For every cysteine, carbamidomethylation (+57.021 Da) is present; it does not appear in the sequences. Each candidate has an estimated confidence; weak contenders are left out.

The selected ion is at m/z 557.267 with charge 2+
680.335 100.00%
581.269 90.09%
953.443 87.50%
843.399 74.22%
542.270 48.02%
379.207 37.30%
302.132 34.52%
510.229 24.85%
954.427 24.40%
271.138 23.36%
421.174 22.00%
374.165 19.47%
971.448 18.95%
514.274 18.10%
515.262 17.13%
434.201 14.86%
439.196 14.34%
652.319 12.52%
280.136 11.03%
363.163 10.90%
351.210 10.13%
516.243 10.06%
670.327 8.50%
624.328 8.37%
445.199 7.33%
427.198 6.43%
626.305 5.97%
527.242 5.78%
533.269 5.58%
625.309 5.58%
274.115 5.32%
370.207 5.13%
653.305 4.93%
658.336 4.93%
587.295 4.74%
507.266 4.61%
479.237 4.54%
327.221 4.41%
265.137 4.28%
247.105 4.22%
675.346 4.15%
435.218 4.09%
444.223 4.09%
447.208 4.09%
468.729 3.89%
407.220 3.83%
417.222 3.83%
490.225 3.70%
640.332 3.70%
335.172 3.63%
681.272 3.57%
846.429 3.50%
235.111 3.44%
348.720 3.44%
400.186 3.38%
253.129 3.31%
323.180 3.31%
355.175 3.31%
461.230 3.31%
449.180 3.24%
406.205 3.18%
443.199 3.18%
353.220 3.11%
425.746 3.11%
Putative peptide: AAQYVAAHPGE
Posterior probability: 0.99
PTMs: none | Chemical formula: C49H72N14O16 | Calculated mass: 1112.5251 Da | Explained intensity: 66% | Bonds covered: 7 of 10 | Taxon: Caulobacter vibrioides | Observed mass: 1112.519 Da | Specificity: one end was not made by the enzyme | Order not shown by the fragments: P9-E11
Annotation:
302.132 y3
439.196 y4
510.229 y5
581.269 y6
680.335 y7
843.399 y8
971.448 y9
271.138 b3
434.201 b4
533.269 b5
675.346 b7
953.443 y9-18
954.427 y9-17
253.129 b3-18
515.262 b5-18
516.243 b5-17
406.205 a4
363.163 int. AQY
379.207 int. VAAH

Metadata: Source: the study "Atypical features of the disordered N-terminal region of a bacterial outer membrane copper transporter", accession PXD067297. The biological material was derived from Caulobacter vibrioides NA1000. Experimental condition: strain: NA1000; medium: PYE. Digest: trypsin. Instrument = timsTOF Pro.